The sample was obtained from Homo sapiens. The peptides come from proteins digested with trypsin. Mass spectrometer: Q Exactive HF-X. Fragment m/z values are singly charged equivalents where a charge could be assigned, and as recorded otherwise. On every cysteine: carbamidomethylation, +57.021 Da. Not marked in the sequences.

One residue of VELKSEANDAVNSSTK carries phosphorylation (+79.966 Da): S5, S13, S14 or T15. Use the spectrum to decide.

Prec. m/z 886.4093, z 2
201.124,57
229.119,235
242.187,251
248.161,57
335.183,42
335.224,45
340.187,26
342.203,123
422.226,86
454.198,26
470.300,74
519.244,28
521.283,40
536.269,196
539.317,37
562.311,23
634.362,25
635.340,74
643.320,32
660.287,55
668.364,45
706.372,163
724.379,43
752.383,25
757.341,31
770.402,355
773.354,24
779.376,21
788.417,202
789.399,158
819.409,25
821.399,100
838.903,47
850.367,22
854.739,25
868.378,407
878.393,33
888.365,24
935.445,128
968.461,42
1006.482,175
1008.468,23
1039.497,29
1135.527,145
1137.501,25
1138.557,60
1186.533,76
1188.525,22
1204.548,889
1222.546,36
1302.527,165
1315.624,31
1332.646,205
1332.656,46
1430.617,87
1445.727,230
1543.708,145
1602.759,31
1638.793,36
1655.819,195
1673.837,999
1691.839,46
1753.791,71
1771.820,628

Site assignment: S5 (VELKS(+79.97)EANDAVNSSTK). With the modification on S5 there is a fit to y5 at 536.269, y7 at 706.372 and y10 at 1006.482; with it on S13 there is not. Take y5 at 536.269, y7 at 706.372 and y10 at 1006.482: this evidence fits S5 and not S14. Fits S5, not T15: y5 at 536.269, y7 at 706.372 and y10 at 1006.482.

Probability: 99%
Ions assigned:
ion	m/z
a2	201.124
b2	229.119
int(LK)	242.187
y2	248.161
b3	342.203
y4	422.226
b4	470.300
y5-17	519.244
y5	536.269
b5-98	539.317
y6	635.340
b6-98	668.364
y7	706.372
y8	821.399
y9	935.445
y10	1006.482
y11	1135.527
y12-98	1204.548
y12	1302.527
y13-98	1332.646
y13	1430.617
y14-98	1445.727
y14	1543.708
precursor	1771.820